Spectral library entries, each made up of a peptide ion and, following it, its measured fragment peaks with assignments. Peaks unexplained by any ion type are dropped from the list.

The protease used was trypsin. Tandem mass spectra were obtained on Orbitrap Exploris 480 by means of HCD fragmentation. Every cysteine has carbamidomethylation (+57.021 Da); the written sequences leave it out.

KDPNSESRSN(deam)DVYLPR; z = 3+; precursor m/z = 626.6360
```text
102.055,2194 (imm. E)
136.076,742 (imm. Y)
175.119,1052 (y1)
226.118,1272 (b2-H2O)
227.101,390 (b2-NH3)
244.128,1310 (b2)
255.145,287 (y2-NH3)
545.596,1481 (y14+++)
558.749,1148 (b10++)
604.309,828 (y10++)
616.257,259 (b11++)
620.631,475 (parent-H2O+++)
620.962,1376 (parent-NH3+++)
647.388,733 (y5)
671.315,298 (int PNSESR)
712.344,767 (y12++)
762.415,1613 (y6)
769.366,977 (y13++)
808.881,267 (y14-H2O++)
809.381,391 (y14-NH3++)
817.892,10000 (y14++)
875.405,2842 (y15++)
```
Confidence: 95%